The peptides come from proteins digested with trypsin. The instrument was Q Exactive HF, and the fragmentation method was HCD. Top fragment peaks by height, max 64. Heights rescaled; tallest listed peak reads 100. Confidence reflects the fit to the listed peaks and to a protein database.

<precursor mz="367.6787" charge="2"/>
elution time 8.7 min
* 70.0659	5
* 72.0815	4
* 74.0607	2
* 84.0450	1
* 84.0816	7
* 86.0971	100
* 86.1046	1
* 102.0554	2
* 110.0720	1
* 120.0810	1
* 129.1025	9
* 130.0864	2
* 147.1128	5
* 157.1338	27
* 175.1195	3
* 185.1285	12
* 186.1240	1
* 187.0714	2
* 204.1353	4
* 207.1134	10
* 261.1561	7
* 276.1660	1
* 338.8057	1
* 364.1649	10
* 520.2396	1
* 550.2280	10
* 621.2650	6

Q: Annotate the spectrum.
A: 147.1128 y1; 204.1353 y2; 261.1561 y3; 364.1649 y4; 550.2280 y6; 621.2650 y7; 185.1285 b2; 129.1025 y1-18; 130.0864 y1-17; 186.1240 y2-18; 157.1338 a2; 187.0714 internal GE; 84.0450 immonium E-18; 84.0816 immonium K-17; 86.0971 immonium L/I; 102.0554 immonium E

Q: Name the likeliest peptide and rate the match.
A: LAGECGGK
ID confidence: 0.99